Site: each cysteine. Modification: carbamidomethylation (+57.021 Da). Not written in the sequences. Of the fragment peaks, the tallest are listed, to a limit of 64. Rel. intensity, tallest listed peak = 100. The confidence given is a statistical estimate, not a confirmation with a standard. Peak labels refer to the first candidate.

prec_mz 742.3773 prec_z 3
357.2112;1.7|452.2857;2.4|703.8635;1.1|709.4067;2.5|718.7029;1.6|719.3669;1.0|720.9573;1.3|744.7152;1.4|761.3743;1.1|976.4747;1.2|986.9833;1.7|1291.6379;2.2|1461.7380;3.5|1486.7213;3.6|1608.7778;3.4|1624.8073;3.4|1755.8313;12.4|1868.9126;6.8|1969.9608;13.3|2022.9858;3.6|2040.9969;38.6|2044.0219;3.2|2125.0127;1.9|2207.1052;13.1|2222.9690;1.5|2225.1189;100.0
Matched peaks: 2225.12 [parent] | 2041.00 [y17] | 1969.96 [y16] | 1755.83 [y14] | 1868.91 [y15] | 2022.99 [y17-18] | 1608.78 [y13] | 452.29 [b5-18] | 357.21 [b4] | 976.47 [y16-18^2+] | 761.37 [y12^2+] | 703.86 [y11^2+]
Candidate: AIATLM(+15.99)SDEVFHDIAYK(+86.04)AK
Match confidence: 0.35

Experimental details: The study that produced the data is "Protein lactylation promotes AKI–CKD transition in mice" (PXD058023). In terms of species, the sample is from Mus musculus. Sample details: material: kidney. enzyme=trypsin. The instrument in this experiment was timsTOF Pro. Processing: isotope clusters collapsed and converted to charge 1; other peaks left as measured.